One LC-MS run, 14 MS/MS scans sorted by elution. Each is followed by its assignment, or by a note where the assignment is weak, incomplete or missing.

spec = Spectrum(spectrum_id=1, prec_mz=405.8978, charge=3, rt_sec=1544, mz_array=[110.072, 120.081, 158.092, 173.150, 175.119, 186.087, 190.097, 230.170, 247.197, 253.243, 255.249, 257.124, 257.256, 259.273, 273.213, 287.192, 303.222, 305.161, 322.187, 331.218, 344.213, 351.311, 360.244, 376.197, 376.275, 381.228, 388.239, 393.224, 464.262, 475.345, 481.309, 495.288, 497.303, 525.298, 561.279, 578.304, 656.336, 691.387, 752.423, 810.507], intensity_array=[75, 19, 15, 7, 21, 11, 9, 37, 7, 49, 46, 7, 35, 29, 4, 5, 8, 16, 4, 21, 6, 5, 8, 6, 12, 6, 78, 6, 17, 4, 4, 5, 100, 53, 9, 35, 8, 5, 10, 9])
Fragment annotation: y(1) at 175.12, y(2) at 322.19, y(3) at 393.22, y(4) at 464.26, y(5) at 578.30, y(6) at 691.39, b(1) at 331.22, b(2) at 388.24, b(3) at 525.30, b(5) at 752.42, y(1)-17 at 158.09, y(2)-17 at 305.16, y(3)-17 at 376.20, y(5)-17 at 561.28, a(1) at 303.22, a(2) at 360.24, a(3) at 497.30, int NA at 186.09, int NAA at 257.12, immonium H at 110.07, immonium F at 120.08, intact tag at 230.17
Proposed peptides:
1. [+229.1629]-TGHINAAFR (75%)

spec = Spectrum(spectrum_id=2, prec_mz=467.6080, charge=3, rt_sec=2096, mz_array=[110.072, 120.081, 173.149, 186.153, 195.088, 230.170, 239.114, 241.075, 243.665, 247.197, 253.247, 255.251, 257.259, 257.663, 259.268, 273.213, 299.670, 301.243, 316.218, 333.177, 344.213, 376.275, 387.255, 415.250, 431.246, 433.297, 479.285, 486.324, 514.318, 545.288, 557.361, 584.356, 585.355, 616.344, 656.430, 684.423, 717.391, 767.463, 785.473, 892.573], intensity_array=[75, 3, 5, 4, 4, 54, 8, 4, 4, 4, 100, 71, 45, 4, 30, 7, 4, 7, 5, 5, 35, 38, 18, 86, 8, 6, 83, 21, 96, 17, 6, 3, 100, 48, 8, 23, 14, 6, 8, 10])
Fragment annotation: y(1) at 376.28, y(2) at 479.29, y(3) at 616.34, y(4) at 717.39, b(1) at 344.21, b(2) at 415.25, b(3) at 514.32, b(4) at 585.36, b(5) at 684.42, b(6) at 785.47, b(6)-18 at 767.46, a(1) at 316.22, a(2) at 387.26, a(3) at 486.32, a(4) at 557.36, a(5) at 656.43, int TH at 239.11, int HC at 241.08, immonium H at 110.07, intact tag at 230.17
Proposed peptides:
1. [+229.1629]-NAVAVTHCK[+229.1629] (90%)
Species: Pisum sativum

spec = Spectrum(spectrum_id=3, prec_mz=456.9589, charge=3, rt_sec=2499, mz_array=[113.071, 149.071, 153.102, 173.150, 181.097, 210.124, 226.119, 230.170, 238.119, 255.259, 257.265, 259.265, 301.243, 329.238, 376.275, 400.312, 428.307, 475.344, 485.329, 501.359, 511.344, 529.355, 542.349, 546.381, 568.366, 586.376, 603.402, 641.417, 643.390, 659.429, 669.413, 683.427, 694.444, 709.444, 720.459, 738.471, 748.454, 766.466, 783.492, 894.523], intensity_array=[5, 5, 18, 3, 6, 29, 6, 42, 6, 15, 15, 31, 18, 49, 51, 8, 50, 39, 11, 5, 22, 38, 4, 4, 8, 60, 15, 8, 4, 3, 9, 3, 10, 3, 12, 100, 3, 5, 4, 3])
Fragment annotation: y(1) at 376.28, y(2) at 475.34, y(3) at 603.40, y(5) at 783.49, b(1) at 329.24, b(2) at 428.31, b(3) at 529.36, b(4) at 586.38, b(5) at 669.41, b(6) at 766.47, b(7) at 894.52, y(4)-17 at 683.43, b(3)-18 at 511.34, b(4)-18 at 568.37, b(6)-18 at 748.45, a(1) at 301.24, a(2) at 400.31, a(3) at 501.36, a(5) at 641.42, a(6) at 738.47, int T[-18.0106]P-28 at 153.10, int T[-18.0106]P at 181.10, int PQ at 226.12, int GT[-18.0106]P at 238.12, intact tag at 230.17
Proposed peptides:
1. [+229.1629]-VVTGT[-18.0106]PQVK[+229.1629] (85%)
Mods: a TMT 6/10/11-plex tag on the N-terminus, dehydration on T5 and a TMT 6/10/11-plex tag on K9; Molecular formula: C57[13C]8H111N13[15N]2O16; Mass error: +0.5 ppm; Species: Pisum sativum

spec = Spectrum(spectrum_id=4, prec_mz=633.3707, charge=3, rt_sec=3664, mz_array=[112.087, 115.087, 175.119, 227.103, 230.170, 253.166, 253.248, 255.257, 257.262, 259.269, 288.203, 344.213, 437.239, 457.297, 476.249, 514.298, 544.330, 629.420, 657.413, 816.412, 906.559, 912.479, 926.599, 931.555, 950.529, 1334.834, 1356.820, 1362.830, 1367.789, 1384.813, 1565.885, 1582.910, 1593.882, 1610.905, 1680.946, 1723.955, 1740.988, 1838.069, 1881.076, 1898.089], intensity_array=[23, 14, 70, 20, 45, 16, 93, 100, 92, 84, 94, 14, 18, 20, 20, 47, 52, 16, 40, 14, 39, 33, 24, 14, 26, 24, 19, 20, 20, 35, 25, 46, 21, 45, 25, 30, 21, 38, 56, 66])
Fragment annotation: y(1) at 175.12, y(2) at 288.20, y(4) at 514.30, b(2) at 344.21, b(3) at 457.30, b(4) at 544.33, b(5) at 657.41, b(7) at 926.60, b(11) at 1384.81, b(13) at 1610.91, b(11)-17 at 1367.79, b(13)-17 at 1593.88, a(5) at 629.42, a(11) at 1356.82, a(13) at 1582.91, immonium R-17 at 112.09, intact tag at 230.17
Proposed peptides:
1. [+229.1629]-GGLSLIRPPLEPEIR with a sodium ion in place of a proton (+21.982 Da); the site is not settled (90%)
Species: Pisum sativum

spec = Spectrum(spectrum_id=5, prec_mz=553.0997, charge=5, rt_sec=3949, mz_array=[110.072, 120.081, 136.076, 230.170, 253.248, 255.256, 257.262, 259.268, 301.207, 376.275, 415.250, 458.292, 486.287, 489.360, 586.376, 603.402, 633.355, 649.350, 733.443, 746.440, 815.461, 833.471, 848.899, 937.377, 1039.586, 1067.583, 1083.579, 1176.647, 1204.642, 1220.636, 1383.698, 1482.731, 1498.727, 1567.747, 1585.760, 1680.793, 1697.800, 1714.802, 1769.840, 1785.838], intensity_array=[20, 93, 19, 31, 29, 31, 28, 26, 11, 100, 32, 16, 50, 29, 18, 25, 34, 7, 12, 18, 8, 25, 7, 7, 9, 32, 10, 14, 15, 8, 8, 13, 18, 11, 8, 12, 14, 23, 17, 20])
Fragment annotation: y(1) at 376.28, y(2) at 489.36, y(3) at 603.40, b(1) at 301.21, b(2) at 415.25, b(3) at 486.29, b(4) at 633.36, b(5) at 746.44, b(6) at 833.47, b(8) at 1083.58, b(9) at 1220.64, b(10) at 1383.70, b(11) at 1498.73, b(12) at 1585.76, b(13) at 1714.80, b(14) at 1785.84, y(3)-17 at 586.38, y(4)-17 at 733.44, b(6)-18 at 815.46, b(12)-18 at 1567.75, b(13)-18^2+ at 848.90, a(3) at 458.29, immonium H at 110.07, immonium F at 120.08, immonium Y at 136.08, intact tag at 230.17
Proposed peptides:
1. [+229.1629]-ANAFLSPH[+15.9949]HYDSEAILFNIK[+229.1629] (30%)
2. [+229.1629]-ANAFLSP[+15.9949]HHYDSEAILFNIK[+229.1629] (25%)
3. [+229.1629]-ANAFLSPHH[+15.9949]YDSEAILFNIK[+229.1629] (15%)
Positional isomers that this scan does not fully resolve.

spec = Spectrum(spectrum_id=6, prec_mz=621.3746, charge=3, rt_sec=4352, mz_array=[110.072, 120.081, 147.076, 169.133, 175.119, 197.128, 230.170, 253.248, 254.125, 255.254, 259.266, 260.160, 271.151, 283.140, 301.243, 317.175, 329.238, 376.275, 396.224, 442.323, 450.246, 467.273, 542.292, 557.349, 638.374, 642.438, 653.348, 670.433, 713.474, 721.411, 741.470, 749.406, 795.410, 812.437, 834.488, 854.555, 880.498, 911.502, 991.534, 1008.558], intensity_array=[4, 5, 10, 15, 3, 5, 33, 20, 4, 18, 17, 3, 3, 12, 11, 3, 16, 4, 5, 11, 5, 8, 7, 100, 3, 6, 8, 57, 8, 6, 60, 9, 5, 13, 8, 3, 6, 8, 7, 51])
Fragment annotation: y(1) at 147.08, y(2) at 260.16, y(5) at 542.29, y(7) at 812.44, y(8) at 911.50, y(9) at 1008.56, b(1) at 329.24, b(2) at 442.32, b(3) at 557.35, b(4) at 670.43, b(5) at 741.47, b(6) at 854.56, y(7)-17 at 795.41, y(9)-17 at 991.53, a(1) at 301.24, a(4) at 642.44, a(5) at 713.47, int PV-28 at 169.13, int PV at 197.13, int NR at 271.15, int PGQ at 283.14, int PGQL at 396.22, int PVNR at 467.27, intact tag at 230.17
Proposed peptides:
1. [+229.1629]-VLDLAIPVNRPGQLQ (50%)
2. [+229.1629]-VLDLAIPVNRPGQIQ (50%)
These differ only by I and L, which have the same mass.

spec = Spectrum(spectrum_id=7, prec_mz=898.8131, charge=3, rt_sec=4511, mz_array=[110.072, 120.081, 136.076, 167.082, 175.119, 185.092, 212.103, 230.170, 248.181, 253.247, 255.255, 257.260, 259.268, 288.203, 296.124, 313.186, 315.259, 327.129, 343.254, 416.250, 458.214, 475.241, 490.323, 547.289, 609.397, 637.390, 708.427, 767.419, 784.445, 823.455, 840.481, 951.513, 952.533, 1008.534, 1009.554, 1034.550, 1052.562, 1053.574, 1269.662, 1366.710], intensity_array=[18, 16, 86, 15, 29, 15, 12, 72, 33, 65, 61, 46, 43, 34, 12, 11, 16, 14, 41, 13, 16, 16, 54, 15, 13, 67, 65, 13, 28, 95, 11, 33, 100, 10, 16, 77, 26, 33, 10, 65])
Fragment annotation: y(1) at 175.12, y(3) at 475.24, y(6) at 784.45, y(8) at 952.53, y(9) at 1053.57, y(11) at 1269.66, y(12) at 1366.71, b(1) at 343.25, b(2) at 490.32, b(3) at 637.39, b(4) at 708.43, b(5) at 823.46, b(6) at 951.51, b(7) at 1052.56, y(3)-17 at 458.21, y(6)-17 at 767.42, b(7)-18 at 1034.55, a(1) at 315.26, a(3) at 609.40, int PS-18 at 167.08, int PS at 185.09, immonium H at 110.07, immonium F at 120.08, immonium Y at 136.08, intact tag at 230.17
Proposed peptides:
1. [+229.1629]-IFFAN[+0.9840]QTYLPSETPAPLVHYR (99%)
Mods: a TMT 6/10/11-plex tag on the N-terminus and deamidation on N5; Molecular formula: C125[13C]4H189N28[15N]O34; Mass error: +4.4 ppm

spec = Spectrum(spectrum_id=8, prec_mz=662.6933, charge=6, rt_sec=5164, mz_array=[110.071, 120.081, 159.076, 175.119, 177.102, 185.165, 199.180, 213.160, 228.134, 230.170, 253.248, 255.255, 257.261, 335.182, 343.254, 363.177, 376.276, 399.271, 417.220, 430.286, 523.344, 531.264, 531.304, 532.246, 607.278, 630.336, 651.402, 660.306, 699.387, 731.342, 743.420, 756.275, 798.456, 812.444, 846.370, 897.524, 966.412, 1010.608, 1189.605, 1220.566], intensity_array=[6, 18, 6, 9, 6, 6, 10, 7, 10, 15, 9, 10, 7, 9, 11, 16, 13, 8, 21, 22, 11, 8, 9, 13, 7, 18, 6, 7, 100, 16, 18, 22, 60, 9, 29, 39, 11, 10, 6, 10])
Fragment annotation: y(1) at 175.12, y(3) at 417.22, y(4) at 531.26, y(5) at 660.31, y(6) at 731.34, y(7) at 846.37, y(11) at 1220.57, b(1) at 343.25, b(2) at 430.29, b(5) at 699.39, b(6) at 798.46, b(7) at 897.52, b(8) at 1010.61, int SA at 159.08, int VI-28 at 185.17, int VI at 213.16, int NL at 228.13, int PAGH at 363.18, immonium H at 110.07, immonium F at 120.08, intact tag at 230.17
Proposed peptides:
1. [+229.1629]-LSPGDVVIIPAGHPVAISASSNLNLVGFGIN[+0.9840]AENNQR (85%)
Mods: a TMT 6/10/11-plex tag on the N-terminus and deamidation on N31; Molecular formula: C172[13C]4H285N48[15N]O55; Mass error: +1.2 ppm; Species: Pisum sativum

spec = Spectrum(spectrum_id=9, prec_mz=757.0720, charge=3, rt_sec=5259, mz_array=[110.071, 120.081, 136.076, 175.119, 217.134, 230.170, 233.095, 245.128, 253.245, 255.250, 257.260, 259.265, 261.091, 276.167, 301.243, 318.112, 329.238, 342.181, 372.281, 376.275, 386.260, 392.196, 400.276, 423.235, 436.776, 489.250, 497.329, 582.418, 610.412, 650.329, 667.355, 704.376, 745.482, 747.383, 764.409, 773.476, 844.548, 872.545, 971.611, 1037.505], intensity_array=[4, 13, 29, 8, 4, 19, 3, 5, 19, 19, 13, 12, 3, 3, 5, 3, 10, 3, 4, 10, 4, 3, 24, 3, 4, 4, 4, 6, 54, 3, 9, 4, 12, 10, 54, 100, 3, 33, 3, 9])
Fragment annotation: y(1) at 175.12, y(2) at 276.17, y(3) at 423.24, y(5) at 667.36, y(6) at 764.41, y(9) at 1037.51, b(1) at 329.24, b(2) at 400.28, b(3) at 497.33, b(4) at 610.41, b(5) at 773.48, b(6) at 872.55, b(7) at 971.61, y(5)-17 at 650.33, y(6)-17 at 747.38, a(1) at 301.24, a(2) at 372.28, a(4) at 582.42, a(5) at 745.48, a(6) at 844.55, int PF-28 at 217.13, int ME-28 at 233.10, int PF at 245.13, int ME at 261.09, int MEG at 318.11, int PPF at 342.18, int PFF at 392.20, int PPFF at 489.25, immonium F at 120.08, immonium Y at 136.08, intact tag at 230.17
Proposed peptides:
1. [+229.1629]-VAPIYVVMEGSEPPFFTR as its M+1 isotope (99%)
Mods: a TMT 6/10/11-plex tag on the N-terminus; Molecular formula: C104[13C]4H163N22[15N]O28S; Species: Pisum sativum

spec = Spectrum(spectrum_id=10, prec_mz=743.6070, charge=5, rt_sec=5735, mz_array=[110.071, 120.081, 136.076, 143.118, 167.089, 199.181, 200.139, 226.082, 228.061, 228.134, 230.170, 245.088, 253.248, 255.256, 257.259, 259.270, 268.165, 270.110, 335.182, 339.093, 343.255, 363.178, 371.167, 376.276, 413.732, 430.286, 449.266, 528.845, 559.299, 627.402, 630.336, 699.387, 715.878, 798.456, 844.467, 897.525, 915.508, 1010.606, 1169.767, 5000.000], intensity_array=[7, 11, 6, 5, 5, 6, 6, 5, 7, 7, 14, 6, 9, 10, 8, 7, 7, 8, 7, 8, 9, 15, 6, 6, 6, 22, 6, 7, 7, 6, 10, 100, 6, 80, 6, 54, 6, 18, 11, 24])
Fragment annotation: b(1) at 343.26, b(2) at 430.29, b(5) at 699.39, b(6) at 798.46, b(7) at 897.53, b(8) at 1010.61, int NL-28 at 200.14, int NL at 228.13, int PVA at 268.17, int PGD at 270.11, int PAGH at 363.18, int PAGHPV at 559.30, immonium H at 110.07, immonium F at 120.08, intact tag at 230.17
Proposed peptides:
1. [+229.1629]-LSPGDVVIIPAGHPVAITASSNLNLLGFGINAENN (60%)

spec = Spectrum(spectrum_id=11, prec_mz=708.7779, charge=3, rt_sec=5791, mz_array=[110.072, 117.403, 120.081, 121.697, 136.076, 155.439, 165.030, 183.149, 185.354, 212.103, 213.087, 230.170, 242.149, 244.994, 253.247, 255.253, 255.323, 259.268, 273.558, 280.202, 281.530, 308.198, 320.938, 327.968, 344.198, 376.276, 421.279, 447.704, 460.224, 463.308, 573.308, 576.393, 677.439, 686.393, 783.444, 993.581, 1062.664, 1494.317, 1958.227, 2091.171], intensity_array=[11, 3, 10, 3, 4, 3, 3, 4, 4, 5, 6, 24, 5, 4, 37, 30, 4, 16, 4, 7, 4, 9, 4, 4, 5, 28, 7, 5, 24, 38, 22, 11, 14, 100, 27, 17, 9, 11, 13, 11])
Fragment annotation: y(1) at 376.28, y(2) at 463.31, y(3) at 576.39, y(4) at 677.44, b(2) at 460.22, b(3) at 573.31, b(4) at 686.39, b(5) at 783.44, b(7) at 993.58, int LQ at 242.15, int LPP at 308.20, int ILPP at 421.28, intact tag at 230.17
Proposed peptides:
1. [+229.1629]-DDILPPIIVLQTLSK[+229.1629] as its M+1 isotope (99%)
Mods: a TMT 6/10/11-plex tag on the N-terminus and a TMT 6/10/11-plex tag on K15; Molecular formula: C93[13C]8H173N19[15N]2O27; Species: Pisum sativum

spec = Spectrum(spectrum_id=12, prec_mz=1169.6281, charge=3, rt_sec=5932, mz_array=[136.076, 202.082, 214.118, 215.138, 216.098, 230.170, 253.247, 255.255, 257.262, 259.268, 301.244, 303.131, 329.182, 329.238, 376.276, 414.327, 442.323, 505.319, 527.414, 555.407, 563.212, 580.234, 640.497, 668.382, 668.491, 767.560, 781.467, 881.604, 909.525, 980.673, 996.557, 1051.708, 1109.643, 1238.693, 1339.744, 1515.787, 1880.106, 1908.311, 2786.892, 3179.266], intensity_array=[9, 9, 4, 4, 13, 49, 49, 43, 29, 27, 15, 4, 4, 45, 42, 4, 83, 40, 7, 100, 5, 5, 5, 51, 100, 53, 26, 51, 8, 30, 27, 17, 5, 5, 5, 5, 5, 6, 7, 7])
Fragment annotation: y(1) at 376.28, y(2) at 505.32, y(3) at 668.38, y(4) at 781.47, y(5) at 909.53, y(6) at 996.56, y(7) at 1109.64, y(8) at 1238.69, b(1) at 329.24, b(2) at 442.32, b(3) at 555.41, b(4) at 668.49, b(5) at 767.56, b(6) at 881.60, b(7) at 980.67, b(8) at 1051.71, a(1) at 301.24, a(2) at 414.33, a(3) at 527.41, a(4) at 640.50, int NS at 202.08, int VN at 214.12, int LT at 215.14, int SQ at 216.10, int TNS at 303.13, int LTN at 329.18, immonium Y at 136.08, intact tag at 230.17
Proposed peptides:
1. [+229.1629]-VLIIVNVASQC[+45.9877]GLTNSNYTELSQLYEK[+229.1629] as its M+3 isotope (80%)

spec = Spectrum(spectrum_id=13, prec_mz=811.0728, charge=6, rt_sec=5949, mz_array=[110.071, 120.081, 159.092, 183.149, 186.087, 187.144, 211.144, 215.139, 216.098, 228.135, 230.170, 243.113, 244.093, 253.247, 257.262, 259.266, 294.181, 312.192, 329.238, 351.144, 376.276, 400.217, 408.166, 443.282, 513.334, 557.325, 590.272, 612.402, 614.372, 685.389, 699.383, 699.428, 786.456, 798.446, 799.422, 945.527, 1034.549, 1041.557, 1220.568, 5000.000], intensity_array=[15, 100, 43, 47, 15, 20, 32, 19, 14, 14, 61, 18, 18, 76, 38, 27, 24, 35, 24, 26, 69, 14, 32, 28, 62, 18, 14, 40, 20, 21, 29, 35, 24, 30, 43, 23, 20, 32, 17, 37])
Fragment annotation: y(1) at 376.28, y(2) at 513.33, y(3) at 612.40, y(7) at 1034.55, b(1) at 329.24, b(2) at 443.28, b(3) at 557.33, b(4) at 685.39, b(5) at 799.42, b(7) at 1041.56, int PI-28 at 183.15, int QG at 186.09, int IT-28 at 187.14, int PI at 211.14, int IT at 215.14, int QS at 216.10, int NL at 228.14, int DQ at 244.09, int PIT-18 at 294.18, int PIT at 312.19, immonium H at 110.07, immonium F at 120.08, immonium W at 159.09, intact tag at 230.17
Proposed peptides:
1. [+229.1629]-VNNQNLEFDQSQFLSSGAQGEGQWIVPITLC[+45.9877]FGSYDVHK[+229.1629] as its M+1 isotope (85%)

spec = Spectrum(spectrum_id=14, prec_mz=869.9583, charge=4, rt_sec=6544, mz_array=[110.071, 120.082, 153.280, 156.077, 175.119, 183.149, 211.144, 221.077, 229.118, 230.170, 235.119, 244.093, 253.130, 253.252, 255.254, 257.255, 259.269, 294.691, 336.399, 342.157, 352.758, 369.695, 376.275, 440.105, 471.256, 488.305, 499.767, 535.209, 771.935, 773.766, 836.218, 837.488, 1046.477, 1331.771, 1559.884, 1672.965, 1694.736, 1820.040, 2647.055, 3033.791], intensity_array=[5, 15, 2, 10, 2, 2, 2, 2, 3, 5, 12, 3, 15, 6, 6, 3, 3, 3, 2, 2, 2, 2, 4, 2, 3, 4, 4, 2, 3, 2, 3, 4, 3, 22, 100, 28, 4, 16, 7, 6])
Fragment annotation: y(1) at 156.08, y(2) at 253.13, b(4)^2+ at 488.31, b(7) at 1331.77, b(9) at 1559.88, b(10) at 1672.97, b(11) at 1820.04, y(2)-18 at 235.12, b(9)-17^2+ at 771.94, int LP-28 at 183.15, int LP at 211.14, int DL at 229.12, int QD at 244.09, immonium H at 110.07, immonium F at 120.08, intact tag at 230.17
Proposed peptides:
1. [+229.1629]-K[+229.1629]YPQLQDLDLFVSC[+45.9877]VEINEGALMLPH (90%)

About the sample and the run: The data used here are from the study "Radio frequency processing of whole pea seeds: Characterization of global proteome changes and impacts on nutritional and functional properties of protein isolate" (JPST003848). The sample was taken from Lathyrus oleraceus subsp. oleraceus. Protein isolate from pea seeds, TMT labelling, fractionation into 8 fractions per plex, LC-MS/MS on Q Exactive. Experimental condition: material: seed protein isolate. Peptides were generated by digestion with trypsin. Instrument of acquisition: Q Exactive.